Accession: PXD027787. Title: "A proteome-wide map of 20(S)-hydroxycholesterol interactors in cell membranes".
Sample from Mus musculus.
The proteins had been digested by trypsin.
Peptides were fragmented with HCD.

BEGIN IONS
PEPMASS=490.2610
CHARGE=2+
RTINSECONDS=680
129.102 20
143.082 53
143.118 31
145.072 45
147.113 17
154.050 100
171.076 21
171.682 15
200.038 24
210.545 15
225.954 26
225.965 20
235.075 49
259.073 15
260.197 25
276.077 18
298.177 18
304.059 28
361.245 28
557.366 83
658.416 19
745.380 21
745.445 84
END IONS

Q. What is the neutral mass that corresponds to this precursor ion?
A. Subtract 1.00728 from the m/z and multiply the result by 2: 978.507 Da.

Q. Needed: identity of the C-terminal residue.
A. Residue: lysine (K).

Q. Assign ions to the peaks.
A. 147.113 (y1 +K); 260.197 (y2 +L); 361.245 (y3 +T); 557.366 (y5 +PV); 658.416 (y6 +T); 745.445 (y7 +S); 235.075 (b2 +SM[+15.9949]); 129.102 (y1-H2O); 171.076 (b2-CH4SO); 298.177 (int(TPV))

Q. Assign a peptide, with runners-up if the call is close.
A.
* SM[+15.9949]STPVTLK (prob. 99%)

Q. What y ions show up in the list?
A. y1, y2, y3, y5, y6 and y7.